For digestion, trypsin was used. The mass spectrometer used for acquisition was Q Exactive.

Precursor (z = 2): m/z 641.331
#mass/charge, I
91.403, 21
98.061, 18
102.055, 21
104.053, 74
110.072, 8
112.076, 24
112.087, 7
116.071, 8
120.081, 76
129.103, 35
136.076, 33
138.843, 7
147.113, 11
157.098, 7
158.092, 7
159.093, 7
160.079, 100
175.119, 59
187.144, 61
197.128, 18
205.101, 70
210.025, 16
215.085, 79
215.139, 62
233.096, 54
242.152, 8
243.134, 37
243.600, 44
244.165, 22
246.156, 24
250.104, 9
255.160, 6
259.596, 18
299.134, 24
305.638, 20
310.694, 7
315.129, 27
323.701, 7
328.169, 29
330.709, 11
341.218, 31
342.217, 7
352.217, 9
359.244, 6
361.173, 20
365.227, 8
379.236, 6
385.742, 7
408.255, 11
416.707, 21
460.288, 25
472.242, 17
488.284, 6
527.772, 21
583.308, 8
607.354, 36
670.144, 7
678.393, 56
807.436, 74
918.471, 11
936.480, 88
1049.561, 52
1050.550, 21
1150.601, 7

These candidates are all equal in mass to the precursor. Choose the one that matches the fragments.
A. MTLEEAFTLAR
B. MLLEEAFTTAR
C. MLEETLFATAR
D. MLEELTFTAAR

It's A: MTLEEAFTLAR. Totals of matched b and y ions: 11 for A, 3 for B, 4 for C and 3 for D.

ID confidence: 99%
Peak assignments: 175.12 (y1), 246.16 (y2), 359.24 (y3), 460.29 (y4), 607.35 (y5), 678.39 (y6), 807.44 (y7), 936.48 (y8), 1049.56 (y9), 1150.60 (y10), 233.10 (b2), 158.09 (y1-NH3), 342.22 (y3-NH3), 918.47 (y8-H2O), 215.09 (b2-H2O), 328.17 (b3-H2O), 205.10 (a2), 187.14 (internal TL-CO), 197.13 (internal TL-H2O), 215.14 (internal TL), 243.13 (internal LE), 102.06 (imm E), 104.05 (imm M), 112.09 (imm R-NH3), 120.08 (imm F)